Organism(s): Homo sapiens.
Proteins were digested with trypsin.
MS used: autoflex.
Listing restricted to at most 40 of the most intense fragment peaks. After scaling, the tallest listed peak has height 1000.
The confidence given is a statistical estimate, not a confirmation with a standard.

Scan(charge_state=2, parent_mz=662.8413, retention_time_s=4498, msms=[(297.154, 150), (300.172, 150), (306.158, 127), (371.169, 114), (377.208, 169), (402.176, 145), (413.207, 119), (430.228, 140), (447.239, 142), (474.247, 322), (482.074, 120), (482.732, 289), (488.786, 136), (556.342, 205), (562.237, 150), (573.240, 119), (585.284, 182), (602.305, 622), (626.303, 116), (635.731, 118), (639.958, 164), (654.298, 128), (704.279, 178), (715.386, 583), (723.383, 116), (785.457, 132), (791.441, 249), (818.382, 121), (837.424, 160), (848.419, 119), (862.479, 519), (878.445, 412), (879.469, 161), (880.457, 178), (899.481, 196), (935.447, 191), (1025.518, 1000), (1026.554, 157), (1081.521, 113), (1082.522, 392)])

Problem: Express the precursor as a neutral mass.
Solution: The m/z less the proton mass (1.00728), all multiplied by 2, is 1323.668 Da.

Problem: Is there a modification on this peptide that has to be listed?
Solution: No, nothing to report.

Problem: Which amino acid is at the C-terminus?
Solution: Arginine, symbol R.

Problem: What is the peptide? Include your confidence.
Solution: LWFYIQPAMR
Conf.: 99%

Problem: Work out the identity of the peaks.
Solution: 1025.518 = y8, 602.305 = y5, 715.386 = y6, 878.445 = y7, 474.247 = y4, 585.284 = y5-NH3, 297.154 = int(QPA), 300.172 = b2, 447.239 = b3, 306.158 = y2, 723.383 = b5

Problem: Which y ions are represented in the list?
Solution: y2, y4, y5, y6, y7 and y8.

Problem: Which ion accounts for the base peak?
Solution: Ion y8 is the peak at m/z 1025.518: the last 8 residues (FYIQPAMR), charge 1+.

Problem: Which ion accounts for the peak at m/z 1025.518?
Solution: m/z 1025.518 is assigned as y8, that is, the last 8 residues (FYIQPAMR), charge 1+.